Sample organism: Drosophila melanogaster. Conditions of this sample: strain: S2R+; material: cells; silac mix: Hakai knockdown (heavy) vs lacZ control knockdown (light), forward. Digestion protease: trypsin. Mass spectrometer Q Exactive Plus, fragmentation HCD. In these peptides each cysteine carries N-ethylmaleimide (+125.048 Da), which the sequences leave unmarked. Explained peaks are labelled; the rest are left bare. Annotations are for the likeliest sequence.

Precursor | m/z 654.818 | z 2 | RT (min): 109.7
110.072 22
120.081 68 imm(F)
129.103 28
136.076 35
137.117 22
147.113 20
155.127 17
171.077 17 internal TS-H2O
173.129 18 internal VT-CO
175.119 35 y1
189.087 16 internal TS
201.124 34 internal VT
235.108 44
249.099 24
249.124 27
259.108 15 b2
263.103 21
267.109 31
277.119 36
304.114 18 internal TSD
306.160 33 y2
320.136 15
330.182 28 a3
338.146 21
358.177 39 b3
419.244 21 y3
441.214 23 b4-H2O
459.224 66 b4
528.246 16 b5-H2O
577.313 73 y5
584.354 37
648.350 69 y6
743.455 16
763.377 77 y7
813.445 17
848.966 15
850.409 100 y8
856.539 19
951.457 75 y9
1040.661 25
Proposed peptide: (pyro)-QFVTSDAGTIMR (high)
Modifications: cyclisation to pyroglutamate on the N-terminus | Share of listed intensity explained: 63% | Cleavages seen: 9 of 11 | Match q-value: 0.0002 | Protein match: T-complex protein 1 subunit theta (CCT8, Q7K3J0) | Residues: 63-74 | Taxon: Drosophila melanogaster